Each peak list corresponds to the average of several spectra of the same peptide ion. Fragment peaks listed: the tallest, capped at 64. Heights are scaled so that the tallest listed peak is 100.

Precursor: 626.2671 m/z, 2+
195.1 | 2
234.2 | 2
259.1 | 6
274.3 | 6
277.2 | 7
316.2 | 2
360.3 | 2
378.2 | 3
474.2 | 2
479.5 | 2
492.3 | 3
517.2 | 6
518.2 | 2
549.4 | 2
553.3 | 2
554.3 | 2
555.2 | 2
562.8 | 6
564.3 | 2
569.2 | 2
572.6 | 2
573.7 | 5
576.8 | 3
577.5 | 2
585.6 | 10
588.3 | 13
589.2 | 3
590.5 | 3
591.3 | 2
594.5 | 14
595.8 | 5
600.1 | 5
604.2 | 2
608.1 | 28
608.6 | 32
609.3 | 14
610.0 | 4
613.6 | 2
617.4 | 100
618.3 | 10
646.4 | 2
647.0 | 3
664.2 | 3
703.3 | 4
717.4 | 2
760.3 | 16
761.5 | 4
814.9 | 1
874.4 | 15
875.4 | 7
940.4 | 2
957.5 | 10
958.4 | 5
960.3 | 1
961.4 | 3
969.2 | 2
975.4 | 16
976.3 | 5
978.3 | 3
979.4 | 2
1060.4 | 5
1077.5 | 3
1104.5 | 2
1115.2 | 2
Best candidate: M[Oxidation]ETNGDANEVR
Probability correct: 99%
Formula: C47H78N16O22S
Theoretical neutral mass: 1250.5197 Da
Share of listed intensity explained: 55%
Bonds covered: 8 of 10
From protein: Pre-mRNA-processing factor 39 (prp39, O74970)
Organism: Schizosaccharomyces pombe
Ions assigned:
195.1 | 2 <n/a>
234.2 | 2 <n/a>
259.1 | 6 <b2-18>
274.3 | 6 <y2>
277.2 | 7 <b2>
316.2 | 2 <n/a>
360.3 | 2 <n/a>
378.2 | 3 <b3>
474.2 | 2 <n/a>
479.5 | 2 <n/a>
492.3 | 3 <b4>
517.2 | 6 <y4>
518.2 | 2 <y4 13C>
549.4 | 2 <n/a>
553.3 | 2 <n/a>
554.3 | 2 <n/a>
555.2 | 2 <n/a>
562.8 | 6 <n/a>
564.3 | 2 <n/a>
569.2 | 2 <n/a>
572.6 | 2 <n/a>
573.7 | 5 <n/a>
576.8 | 3 <n/a>
577.5 | 2 <n/a>
585.6 | 10 <n/a>
588.3 | 13 <y5>
589.2 | 3 <y5 13C>
590.5 | 3 <n/a>
591.3 | 2 <n/a>
594.5 | 14 <n/a>
595.8 | 5 <n/a>
600.1 | 5 <n/a>
604.2 | 2 <n/a>
608.1 | 28 <n/a>
608.6 | 32 <n/a>
609.3 | 14 <n/a>
610.0 | 4 <n/a>
613.6 | 2 <n/a>
617.4 | 100 <precursor-18^2+>
618.3 | 10 <n/a>
646.4 | 2 <n/a>
647.0 | 3 <n/a>
664.2 | 3 <b6>
703.3 | 4 <y6>
717.4 | 2 <n/a>
760.3 | 16 <y7>
761.5 | 4 <n/a>
814.9 | 1 <n/a>
874.4 | 15 <y8>
875.4 | 7 <y8 13C>
940.4 | 2 <n/a>
957.5 | 10 <y9-18>
958.4 | 5 <n/a>
960.3 | 1 <n/a>
961.4 | 3 <b9-17>
969.2 | 2 <n/a>
975.4 | 16 <y9>
976.3 | 5 <y9 13C>
978.3 | 3 <b9>
979.4 | 2 <b9 13C>
1060.4 | 5 <b10-17>
1077.5 | 3 <b10>
1104.5 | 2 <n/a>
1115.2 | 2 <n/a>

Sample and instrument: Species of origin: Schizosaccharomyces pombe. These are CID spectra. MS2 resolution: low (0.5 m/z tolerance).